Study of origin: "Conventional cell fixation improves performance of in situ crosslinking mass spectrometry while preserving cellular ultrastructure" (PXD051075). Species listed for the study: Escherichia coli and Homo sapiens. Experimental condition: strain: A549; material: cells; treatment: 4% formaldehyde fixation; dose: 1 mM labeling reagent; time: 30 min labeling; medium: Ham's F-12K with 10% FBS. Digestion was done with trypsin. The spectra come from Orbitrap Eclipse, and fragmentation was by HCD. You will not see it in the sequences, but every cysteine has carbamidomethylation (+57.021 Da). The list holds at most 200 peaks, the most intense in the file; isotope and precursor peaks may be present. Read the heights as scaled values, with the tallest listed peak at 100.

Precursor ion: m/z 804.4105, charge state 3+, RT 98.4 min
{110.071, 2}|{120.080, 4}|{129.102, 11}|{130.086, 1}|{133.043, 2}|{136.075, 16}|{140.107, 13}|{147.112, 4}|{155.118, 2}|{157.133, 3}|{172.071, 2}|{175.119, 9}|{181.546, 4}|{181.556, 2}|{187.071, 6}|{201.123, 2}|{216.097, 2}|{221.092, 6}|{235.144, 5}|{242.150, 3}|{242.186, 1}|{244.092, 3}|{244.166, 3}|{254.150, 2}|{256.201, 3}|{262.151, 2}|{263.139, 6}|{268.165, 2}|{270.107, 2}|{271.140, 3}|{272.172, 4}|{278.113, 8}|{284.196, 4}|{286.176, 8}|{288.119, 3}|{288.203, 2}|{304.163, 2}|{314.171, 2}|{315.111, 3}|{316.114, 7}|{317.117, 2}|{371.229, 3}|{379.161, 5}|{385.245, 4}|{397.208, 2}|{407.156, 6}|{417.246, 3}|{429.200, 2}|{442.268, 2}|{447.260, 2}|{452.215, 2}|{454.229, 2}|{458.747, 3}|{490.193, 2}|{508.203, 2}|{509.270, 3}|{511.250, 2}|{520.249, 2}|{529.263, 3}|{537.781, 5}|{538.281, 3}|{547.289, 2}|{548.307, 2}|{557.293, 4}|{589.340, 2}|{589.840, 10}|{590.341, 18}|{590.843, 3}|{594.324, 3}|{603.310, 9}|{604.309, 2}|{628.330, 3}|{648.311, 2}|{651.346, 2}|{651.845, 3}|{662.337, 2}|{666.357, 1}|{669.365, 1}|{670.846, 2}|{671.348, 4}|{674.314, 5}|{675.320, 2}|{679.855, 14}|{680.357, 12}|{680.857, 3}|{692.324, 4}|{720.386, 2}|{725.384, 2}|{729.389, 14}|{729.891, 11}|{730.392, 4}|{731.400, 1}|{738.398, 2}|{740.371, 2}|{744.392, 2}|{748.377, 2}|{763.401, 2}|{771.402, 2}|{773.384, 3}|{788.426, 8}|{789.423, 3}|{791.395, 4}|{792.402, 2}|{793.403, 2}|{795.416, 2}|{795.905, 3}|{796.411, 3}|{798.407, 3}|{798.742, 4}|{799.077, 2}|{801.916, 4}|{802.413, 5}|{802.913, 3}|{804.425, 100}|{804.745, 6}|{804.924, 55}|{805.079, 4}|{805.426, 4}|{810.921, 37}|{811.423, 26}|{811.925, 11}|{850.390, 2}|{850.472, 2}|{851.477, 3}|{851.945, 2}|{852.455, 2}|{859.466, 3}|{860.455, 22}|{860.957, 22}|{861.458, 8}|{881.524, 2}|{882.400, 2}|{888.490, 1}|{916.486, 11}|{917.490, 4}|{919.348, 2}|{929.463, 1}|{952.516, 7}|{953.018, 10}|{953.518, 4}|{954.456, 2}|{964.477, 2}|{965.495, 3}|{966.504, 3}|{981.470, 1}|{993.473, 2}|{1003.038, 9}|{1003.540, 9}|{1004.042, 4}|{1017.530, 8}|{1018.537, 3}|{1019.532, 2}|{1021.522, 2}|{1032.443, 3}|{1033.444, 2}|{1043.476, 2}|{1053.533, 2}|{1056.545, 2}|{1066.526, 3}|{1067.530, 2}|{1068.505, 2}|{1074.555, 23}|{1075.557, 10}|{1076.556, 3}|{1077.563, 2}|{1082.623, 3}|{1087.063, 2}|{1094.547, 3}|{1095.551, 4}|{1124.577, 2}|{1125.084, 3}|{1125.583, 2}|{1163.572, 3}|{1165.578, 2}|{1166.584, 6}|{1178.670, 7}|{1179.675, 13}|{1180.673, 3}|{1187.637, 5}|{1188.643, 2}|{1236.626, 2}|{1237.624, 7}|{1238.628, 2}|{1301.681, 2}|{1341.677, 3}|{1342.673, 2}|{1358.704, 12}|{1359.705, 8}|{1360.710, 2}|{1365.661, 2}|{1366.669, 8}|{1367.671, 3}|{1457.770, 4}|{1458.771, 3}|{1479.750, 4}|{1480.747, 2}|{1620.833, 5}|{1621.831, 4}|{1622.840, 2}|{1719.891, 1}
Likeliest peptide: YGGETK[+56.0262]VYVGNLGTGAGKGELER
Est. probability: 90%
Mods: propionylation on K6
Intensity explained: 56%
Bond coverage: 20 of 22
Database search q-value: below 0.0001
Organism: Homo sapiens
Neutral mass: 2410.210 Da
Stretches of unproven order: G17-K18, G19-E20
Matched peaks: 136.08 is Imm-Y; 172.07 is internal GN; 175.12 is y1; 187.07 is internal GE; 216.10 is internal GTG; 221.09 is b2; 235.14 is internal VY-CO; 244.09 is internal GGE; 256.20 is internal K[+56.0262]V-CO; 263.14 is internal VY; 268.17 is internal TK[+56.0262]-H2O; 270.11 is internal GET-H2O; 271.14 is internal VGN; 278.11 is b3; 284.20 is internal K[+56.0262]V; 286.18 is internal TK[+56.0262]; 288.12 is internal GET; 304.16 is y2; 379.16 is a4; 385.25 is internal TK[+56.0262]V; 407.16 is b4; 417.25 is y3; 429.20 is internal GELE; 447.26 is internal K[+56.0262]VY; 458.75 is y9^2; 490.19 is b5-H2O; 508.20 is b5; 509.27 is y10^2; 529.26 is y4-NH3; 537.78 is y11^2; 538.28 is y11^2 iso1; 548.31 is internal TK[+56.0262]VY; 594.32 is y12^2; 603.31 is y5; 604.31 is y5 iso1; 651.35 is y13^2; 651.85 is y13^2 iso1; 670.85 is y14-H2O^2; 671.35 is y14-H2O^2 iso1; 674.31 is b6-H2O; 675.32 is b6-H2O iso1; 679.86 is y14^2; 680.36 is y14^2 iso1; 680.86 is y14^2 iso2; 692.32 is b6; 720.39 is y15-H2O^2; 729.39 is y15^2; 729.89 is y15^2 iso1; 730.39 is y15^2 iso2; 748.38 is b14^2; 763.40 is a7; 771.40 is y7-NH3; 773.38 is b7-H2O; 788.43 is y7; 789.42 is y7 iso1; 791.40 is b7; 792.40 is b7 iso1; 798.41 is precursor-H2O^3; 798.74 is precursor-NH3^3; 799.08 is precursor-NH3^3 iso1; 801.92 is y16-H2O^2; 802.41 is y16-NH3^2; 802.91 is y16-NH3^2 iso1; 810.92 is y16^2; 811.42 is y16^2 iso1; 811.93 is y16^2 iso2; 851.95 is y17-NH3^2; 859.47 is y8; 860.46 is y17^2; 860.96 is y17^2 iso1; 861.46 is y17^2 iso2; 916.49 is y9; 917.49 is y9 iso1; 952.52 is y18^2; 953.02 is y18^2 iso1; 953.52 is y18^2 iso2; 954.46 is b8; 1003.04 is y19^2; 1003.54 is y19^2 iso1; 1004.04 is y19^2 iso2; 1017.53 is y10; 1018.54 is y10 iso1; 1019.53 is y10 iso2; 1053.53 is b9; 1056.55 is y11-H2O; 1074.56 is y11; 1075.56 is y11 iso1; 1076.56 is y11 iso2; 1077.56 is y11 iso3; 1087.06 is y21-H2O^2; 1124.58 is y22^2; 1125.08 is y22^2 iso1; 1125.58 is y22^2 iso2; 1187.64 is y12; 1188.64 is y12 iso1; 1301.68 is y13; 1341.68 is y14-NH3; 1342.67 is y14-NH3 iso1; 1358.70 is y14; 1359.71 is y14 iso1; 1360.71 is y14 iso2; 1457.77 is y15; 1458.77 is y15 iso1; 1620.83 is y16; 1621.83 is y16 iso1; 1622.84 is y16 iso2; 1719.89 is y17